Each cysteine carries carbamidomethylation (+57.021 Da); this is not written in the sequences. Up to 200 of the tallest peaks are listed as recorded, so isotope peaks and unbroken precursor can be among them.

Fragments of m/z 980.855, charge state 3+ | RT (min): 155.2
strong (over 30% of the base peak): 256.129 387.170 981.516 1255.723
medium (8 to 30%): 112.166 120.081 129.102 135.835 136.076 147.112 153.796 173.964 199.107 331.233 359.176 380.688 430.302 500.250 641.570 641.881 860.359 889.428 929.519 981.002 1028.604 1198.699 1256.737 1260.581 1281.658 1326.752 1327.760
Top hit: (+27.99)-VAGMLQNFEGNAVAAIAGGLVDAEALVALK
Reliability: 0.40
Ions assigned: {"256.13": "b3", "387.17": "b4", "1255.72": "y13", "500.25": "b5", "1326.75": "y14", "430.30": "y4", "929.52": "y9", "1260.58": "b12", "889.43": "b8", "1028.60": "y10", "199.11": "b2", "120.08": "imm(F)", "1198.70": "y12", "147.11": "y1", "1256.74": "y13 M+1", "1327.76": "y14 M+1", "359.18": "a4", "331.23": "y3", "129.10": "y1-H2O"}

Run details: Material from Mus musculus was analysed. Conditions of this sample: genotype: wild type; material: kidney; extract: integral membrane fraction (carbonate-extracted); time: adult. enzyme=trypsin.